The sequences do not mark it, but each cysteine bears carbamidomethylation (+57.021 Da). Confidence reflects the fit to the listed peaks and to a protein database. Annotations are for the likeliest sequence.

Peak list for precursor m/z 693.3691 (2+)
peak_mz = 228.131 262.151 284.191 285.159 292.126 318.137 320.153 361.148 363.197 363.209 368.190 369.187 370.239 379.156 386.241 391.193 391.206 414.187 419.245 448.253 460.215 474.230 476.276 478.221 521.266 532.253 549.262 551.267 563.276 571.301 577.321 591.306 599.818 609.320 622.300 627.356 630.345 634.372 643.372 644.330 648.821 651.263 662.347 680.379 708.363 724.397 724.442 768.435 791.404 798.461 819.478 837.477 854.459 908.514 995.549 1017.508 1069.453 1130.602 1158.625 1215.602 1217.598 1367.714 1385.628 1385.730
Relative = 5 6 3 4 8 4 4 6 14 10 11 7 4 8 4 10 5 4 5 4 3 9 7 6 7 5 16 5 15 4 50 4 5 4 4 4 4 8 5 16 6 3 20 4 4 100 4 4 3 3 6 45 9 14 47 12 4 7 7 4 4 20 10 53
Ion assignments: 228.131 b3, 262.151 y2, 292.126 internal-AGY, 363.197 a4, 379.156 internal-AGYS, 391.193 b4, 419.245 y7++, 460.215 b5-H2O, 476.276 y4, 478.221 b5, 521.266 a6, 549.262 b6, 571.301 y10-NH3++, 577.321 y5, 599.818 y11-NH3++, 644.330 b7-H2O, 662.347 b7, 724.397 y6, 791.404 b8-H2O, 819.478 y7-H2O, 837.477 y7, 908.514 y8, 995.549 y9, 1158.625 y10, 1385.730 p
Assignment: VAGYSALFTTLSR [confident, 98%]
Precursor error: -8.2 ppm; Explained intensity: 66%; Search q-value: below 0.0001; Measured neutral mass: 1384.724 Da

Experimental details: Peptides were produced with trypsin as the protease.